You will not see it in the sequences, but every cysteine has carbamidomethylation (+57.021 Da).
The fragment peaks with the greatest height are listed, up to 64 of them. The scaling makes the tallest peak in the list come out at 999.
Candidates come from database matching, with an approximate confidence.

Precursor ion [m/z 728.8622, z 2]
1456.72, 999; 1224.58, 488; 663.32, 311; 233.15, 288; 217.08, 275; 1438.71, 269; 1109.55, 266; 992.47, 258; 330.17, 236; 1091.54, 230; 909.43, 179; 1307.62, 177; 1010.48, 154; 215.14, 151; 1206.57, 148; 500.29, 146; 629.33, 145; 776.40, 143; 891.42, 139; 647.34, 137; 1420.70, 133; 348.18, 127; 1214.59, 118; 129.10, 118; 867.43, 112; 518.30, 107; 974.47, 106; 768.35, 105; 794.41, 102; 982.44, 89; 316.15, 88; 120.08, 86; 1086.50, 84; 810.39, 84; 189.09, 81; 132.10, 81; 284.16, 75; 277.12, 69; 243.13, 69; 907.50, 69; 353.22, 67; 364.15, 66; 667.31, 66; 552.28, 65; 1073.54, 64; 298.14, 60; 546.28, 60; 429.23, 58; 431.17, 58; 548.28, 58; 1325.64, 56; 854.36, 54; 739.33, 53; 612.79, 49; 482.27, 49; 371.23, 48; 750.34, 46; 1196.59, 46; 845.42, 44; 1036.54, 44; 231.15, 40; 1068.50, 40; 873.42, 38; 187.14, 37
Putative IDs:
1. EIKFEFDTVDTL (99%)
Formula: C67H101N13O23
Monoisotopic mass: 1455.7133 Da
Precursor error: -2.4 ppm
Neutral mass: 1455.710 Da
Annotation:
imm F 120.08
y1 132.10
internal-DT-CO 189.09
a2 215.14
internal-DT 217.08
y2 233.15
b2 243.13
internal-FE 277.12
internal-DTV-H2O 298.14
internal-DTV 316.15
y3-H2O 330.17
y3 348.18
b3-H2O 353.22
internal-FDT 364.15
b3 371.23
y4-H2O 429.23
internal-DTVD 431.17
b4-H2O 500.29
b4 518.30
b9-H2O^2 546.28
y5 548.28
internal-KFEF 552.28
b10^2 612.79
b5-H2O 629.33
b5 647.34
y6 663.32
b6-H2O 776.40
b6 794.41
y7 810.39
b7-H2O 891.42
b7 909.43
b8-H2O 992.47
b8 1010.48
y9-H2O 1068.50
y9 1086.50
b9-H2O 1091.54
b9 1109.55
y10-H2O 1196.59
b10-H2O 1206.57
y10 1214.59
b10 1224.58
b11-H2O 1307.62
b11 1325.64
p 1456.72

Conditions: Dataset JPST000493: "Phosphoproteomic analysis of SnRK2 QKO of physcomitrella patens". Experimental condition: organism: Physcomitrella patens. Protease for the digest: trypsin. The instrument used was TripleTOF 5600.